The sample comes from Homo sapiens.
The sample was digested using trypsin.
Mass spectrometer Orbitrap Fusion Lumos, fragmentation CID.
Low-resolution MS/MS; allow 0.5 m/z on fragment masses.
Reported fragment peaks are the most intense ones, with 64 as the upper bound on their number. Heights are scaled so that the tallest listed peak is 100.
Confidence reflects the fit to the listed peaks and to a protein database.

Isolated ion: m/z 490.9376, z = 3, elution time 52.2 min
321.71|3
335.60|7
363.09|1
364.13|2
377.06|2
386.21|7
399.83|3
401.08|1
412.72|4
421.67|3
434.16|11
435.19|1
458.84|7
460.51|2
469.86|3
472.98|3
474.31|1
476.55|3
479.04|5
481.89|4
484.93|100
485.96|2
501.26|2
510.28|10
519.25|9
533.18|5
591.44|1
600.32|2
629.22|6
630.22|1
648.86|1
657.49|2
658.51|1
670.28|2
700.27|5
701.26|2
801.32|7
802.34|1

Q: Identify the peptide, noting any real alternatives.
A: (tmtpro)-EVHTAQTQPR (confidence 99%)

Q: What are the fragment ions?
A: precursor-H2O+++ 484.93, b(1) 434.16, y(9)-H2O++ 510.28, y(9)++ 519.25, b(4)++ 386.21, b(3)++ 335.60, y(7) 801.32, y(5) 629.22, y(6) 700.27, b(2) 533.18, y(8)++ 469.86, b(5)++ 421.67, y(4) 501.26, y(6) isotope 701.26, y(7) isotope 802.34, y(5) isotope 630.22, b(1) isotope 435.19

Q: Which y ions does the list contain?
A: y4, y5, y6, y7, y8 and y9.

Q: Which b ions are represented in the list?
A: b1, b2, b3, b4 and b5.

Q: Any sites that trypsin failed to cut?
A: It has none.

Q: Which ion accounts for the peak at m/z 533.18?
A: The signal at m/z 533.18 corresponds to b(2), namely the first 2 residues (EV), charge 1+.